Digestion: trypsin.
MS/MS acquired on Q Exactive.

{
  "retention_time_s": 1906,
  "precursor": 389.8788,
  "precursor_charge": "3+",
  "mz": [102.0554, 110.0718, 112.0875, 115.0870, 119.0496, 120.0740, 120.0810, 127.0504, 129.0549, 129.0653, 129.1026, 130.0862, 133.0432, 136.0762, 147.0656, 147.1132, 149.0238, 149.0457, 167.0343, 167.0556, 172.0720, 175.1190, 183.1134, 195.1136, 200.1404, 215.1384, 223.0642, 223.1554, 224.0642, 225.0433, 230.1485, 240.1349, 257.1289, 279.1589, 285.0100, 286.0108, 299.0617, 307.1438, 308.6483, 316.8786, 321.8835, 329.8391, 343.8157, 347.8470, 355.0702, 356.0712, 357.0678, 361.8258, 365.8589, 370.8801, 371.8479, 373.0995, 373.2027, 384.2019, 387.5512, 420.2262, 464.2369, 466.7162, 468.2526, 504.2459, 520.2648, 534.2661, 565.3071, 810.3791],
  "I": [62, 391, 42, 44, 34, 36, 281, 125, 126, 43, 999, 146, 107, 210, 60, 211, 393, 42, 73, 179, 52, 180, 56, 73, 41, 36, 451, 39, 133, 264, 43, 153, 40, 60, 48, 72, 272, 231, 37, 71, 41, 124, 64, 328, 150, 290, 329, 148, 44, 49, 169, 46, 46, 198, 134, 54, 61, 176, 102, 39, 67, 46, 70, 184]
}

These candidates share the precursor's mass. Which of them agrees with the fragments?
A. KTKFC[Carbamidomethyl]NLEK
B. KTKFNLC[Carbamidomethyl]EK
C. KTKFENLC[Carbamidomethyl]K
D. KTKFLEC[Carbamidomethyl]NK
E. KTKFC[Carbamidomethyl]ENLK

The answer is KTKFENLC[Carbamidomethyl]K, option C. b and y ions that find a matching peak: 4 for A, 4 for B, 7 for C, 4 for D and 4 for E.

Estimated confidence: almost certain, 99%
Peak identities:
129.1026,y1-H2O
120.0810,imm. F
307.1438,y2
147.1132,y1
384.2019,precursor-NH3+++
810.3791,y6
130.0862,y1-NH3
133.0432,imm. C(cam)
520.2648,y8++
102.0554,imm. E
420.2262,y3
534.2661,y4
230.1485,b2